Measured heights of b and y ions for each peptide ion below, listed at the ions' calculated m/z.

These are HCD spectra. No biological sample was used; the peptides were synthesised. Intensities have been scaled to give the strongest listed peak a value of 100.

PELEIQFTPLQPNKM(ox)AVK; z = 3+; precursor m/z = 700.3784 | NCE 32
• 147.113, 20 "y1+"
• 227.103, 73 "b2+"
• 246.181, 3 "y2+"
• 317.218, 3 "y3+"
• 340.187, 36 "b3+"
• 402.226, 18 "y7++"
• 464.254, 3 "y4+"
• 466.255, 2 "y8++"
• 469.229, 53 "b4+"
• 571.324, 39 "y10++"
• 582.313, 24 "b5+"
• 621.847, 15 "y11++"
• 695.382, 12 "y12++"
• 706.392, 7 "y6+"
• 710.372, 40 "b6+"
• 759.411, 10 "y13++"
• 803.444, 100 "y7+"
• 815.953, 16 "y14++"
• 857.440, 17 "b7+"
• 880.474, 14 "y15++"
• 931.503, 13 "y8+"
• 937.016, 22 "y16++"
• 958.488, 19 "b8+"
• 1001.538, 8 "y17++"
• 1141.640, 63 "y10+"
• 1168.625, 3 "b10+"
• 1242.688, 16 "y11+"
• 1389.756, 10 "y12+"

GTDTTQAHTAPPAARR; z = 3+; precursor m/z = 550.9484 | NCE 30
• 159.076, 25 "b2+"
• 334.204, 27 "y6++"
• 420.246, 14 "y8++"
• 488.775, 41 "y9++"
• 524.294, 24 "y10++"
• 588.323, 37 "y11++"
• 638.847, 55 "y12++"
• 689.371, 63 "y13++"
• 746.884, 100 "y14++"

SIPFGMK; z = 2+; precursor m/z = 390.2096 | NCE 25
• 147.113, 3 "y1+"
• 201.123, 16 "b2+"
• 278.153, 1 "y2+"
• 290.152, 52 "y5++"
• 335.175, 8 "y3+"
• 346.694, 1 "y6++"
• 482.243, 8 "y4+"
• 579.296, 100 "y5+"

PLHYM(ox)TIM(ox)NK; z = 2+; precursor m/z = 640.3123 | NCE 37
• 147.113, 62 "y1+"
• 211.144, 13 "b2+"
• 261.156, 73 "y2+"
• 348.203, 100 "b3+"
• 408.191, 78 "y3+"
• 511.266, 34 "b4+"
• 521.275, 19 "y4+"
• 535.244, 50 "y8++"
• 622.323, 38 "y5+"
• 759.349, 29 "b6+"
• 932.422, 35 "y7+"

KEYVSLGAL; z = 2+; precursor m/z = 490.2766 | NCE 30
• 132.102, 100 "y1+"
• 203.139, 29 "y2+"
• 258.145, 13 "b2+"
• 260.160, 11 "y3+"
• 304.158, 1 "b5++"
• 360.700, 2 "b6++"
• 373.245, 3 "y4+"
• 389.211, 10 "b7++"
• 421.208, 5 "b3+"
• 424.729, 1 "b8++"
• 460.277, 4 "y5+"
• 520.277, 13 "b4+"
• 559.345, 1 "y6+"
• 607.309, 16 "b5+"
• 720.393, 10 "b6+"
• 722.408, 1 "y7+"
• 777.414, 48 "b7+"
• 848.451, 41 "b8+"

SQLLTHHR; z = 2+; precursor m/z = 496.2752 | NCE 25
• 175.119, 24 "y1+"
• 216.098, 100 "b2+"
• 275.646, 2 "y4++"
• 312.178, 30 "y2+"
• 329.182, 55 "b3+"
• 332.188, 7 "y5++"
• 388.730, 48 "y6++"
• 442.266, 7 "b4+"
• 449.237, 32 "y3+"
• 452.759, 10 "y7++"
• 543.314, 6 "b5+"
• 550.284, 78 "y4+"
• 663.369, 85 "y5+"
• 680.373, 8 "b6+"
• 776.453, 91 "y6+"
• 817.432, 13 "b7+"

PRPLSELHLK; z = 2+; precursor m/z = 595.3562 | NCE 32
• 147.113, 18 "y1+"
• 254.161, 31 "b2+"
• 260.197, 25 "y2+"
• 340.690, 1 "b6++"
• 397.256, 11 "y3+"
• 464.298, 1 "b4+"
• 465.761, 100 "b8++"
• 510.340, 7 "y4+"
• 522.303, 26 "b9++"
• 546.830, 1 "y9++"
• 551.330, 2 "b5+"
• 639.382, 1 "y5+"
• 680.373, 25 "b6+"
• 726.414, 1 "y6+"
• 793.457, 64 "b7+"
• 930.516, 32 "b8+"
• 936.551, 18 "y8+"
• 1043.600, 5 "b9+"

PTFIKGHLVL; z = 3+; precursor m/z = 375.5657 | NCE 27
• 132.102, 86 "y1+"
• 199.108, 72 "b2+"
• 231.170, 25 "y2+"
• 346.176, 22 "b3+"
• 391.221, 100 "b7++"
• 447.763, 72 "b8++"
• 459.260, 7 "b4+"
• 463.795, 1 "y8++"
• 497.298, 8 "b9++"
• 514.319, 3 "y9++"
• 538.335, 3 "y5+"
• 587.355, 1 "b5+"
• 644.377, 1 "b6+"
• 666.430, 5 "y6+"
• 781.436, 19 "b7+"
• 894.520, 5 "b8+"

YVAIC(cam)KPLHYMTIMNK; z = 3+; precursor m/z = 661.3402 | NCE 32
• 147.113, 19 "y1+"
• 261.156, 36 "y2+"
• 263.139, 100 "b2+"
• 334.176, 68 "b3+"
• 392.196, 27 "y3+"
• 447.260, 4 "b4+"
• 505.280, 7 "y4+"
• 519.249, 11 "y8++"
• 541.794, 5 "b9++"
• 606.328, 14 "y5+"
• 623.326, 3 "b10++"
• 624.317, 20 "y10++"
• 688.365, 24 "y11++"
• 737.368, 18 "y6+"
• 739.370, 3 "b12++"
• 768.380, 55 "y12++"
• 795.912, 2 "b13++"
• 824.922, 21 "y13++"
• 860.441, 67 "y14++"
• 861.432, 3 "b14++"
• 900.432, 25 "y7+"
• 909.975, 8 "y15++"
• 945.523, 3 "b8+"
• 1037.491, 14 "y8+"
• 1082.582, 3 "b9+"
• 1150.575, 5 "y9+"
• 1247.628, 78 "y10+"
• 1375.723, 5 "y11+"
• 1535.753, 3 "y12+"

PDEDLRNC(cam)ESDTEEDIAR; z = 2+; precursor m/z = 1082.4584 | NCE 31
• 175.119, 20 "y1+"
• 213.087, 1 "b2+"
• 246.156, 6 "y2+"
• 342.130, 1 "b3+"
• 359.240, 53 "y3+"
• 457.157, 6 "b4+"
• 474.267, 11 "y4+"
• 570.241, 2 "b5+"
• 603.310, 9 "y5+"
• 726.342, 6 "b6+"
• 732.352, 2 "y6+"
• 797.842, 4 "y13++"
• 833.400, 39 "y7+"
• 854.384, 100 "y14++"
• 903.342, 9 "b15++"
• 911.897, 8 "y15++"
• 948.427, 2 "y8+"
• 976.419, 58 "y16++"
• 1035.459, 12 "y9+"
• 1129.458, 6 "b9+"
• 1164.501, 2 "y10+"
• 1324.532, 3 "y11+"
• 1331.517, 19 "b11+"
• 1438.575, 3 "y12+"
• 1561.607, 2 "b13+"
• 1805.677, 4 "b15+"

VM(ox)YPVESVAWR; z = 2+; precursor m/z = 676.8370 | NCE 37
• 175.119, 28 "y1+"
• 247.111, 51 "b2+"
• 361.198, 6 "y2+"
• 410.174, 6 "b3+"
• 432.235, 8 "y3+"
• 472.253, 7 "y8++"
• 531.304, 6 "y4+"
• 553.785, 2 "y9++"
• 618.336, 23 "y5+"
• 747.378, 27 "y6+"
• 846.447, 17 "y7+"
• 943.500, 100 "y8+"
• 1106.563, 43 "y9+"

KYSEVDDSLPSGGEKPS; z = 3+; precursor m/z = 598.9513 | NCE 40
• 106.050, 7 "y1+"
• 203.103, 100 "y2+"
• 292.166, 15 "b2+"
• 331.198, 36 "y3+"
• 379.198, 9 "b3+"
• 379.688, 97 "y8++"
• 460.240, 6 "y4+"
• 508.240, 24 "b4+"
• 517.262, 11 "y5+"
• 574.283, 51 "y6+"
• 607.309, 35 "b5+"
• 661.315, 89 "y7+"
• 722.336, 40 "b6+"
• 758.368, 86 "y8+"
• 837.362, 44 "b7+"
• 924.395, 40 "b8+"
• 1037.479, 9 "b9+"

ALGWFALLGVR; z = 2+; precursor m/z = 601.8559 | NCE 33
• 175.119, 7 "y1+"
• 185.128, 21 "b2+"
• 242.150, 10 "b3+"
• 274.187, 2 "y2+"
• 331.209, 17 "y3+"
• 388.245, 1 "y7++"
• 428.229, 5 "b4+"
• 444.293, 16 "y4+"
• 481.285, 1 "y8++"
• 557.377, 23 "y5+"
• 575.298, 5 "b5+"
• 628.414, 55 "y6+"
• 646.335, 2 "b6+"
• 759.419, 1 "b7+"
• 775.482, 100 "y7+"
• 872.503, 1 "b8+"
• 961.562, 12 "y8+"
• 1018.583, 65 "y9+"
• 1131.667, 1 "y10+"

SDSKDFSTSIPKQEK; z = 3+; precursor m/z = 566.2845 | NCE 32
• 147.113, 16 "y1+"
• 203.066, 9 "b2+"
• 315.184, 28 "y5++"
• 404.214, 9 "y3+"
• 629.362, 100 "y5+"
• 640.330, 7 "y11++"
• 680.289, 9 "b6+"
• 704.378, 5 "y12++"
• 747.894, 8 "y13++"
• 767.321, 6 "b7+"
• 829.478, 8 "y7+"
• 955.400, 11 "b9+"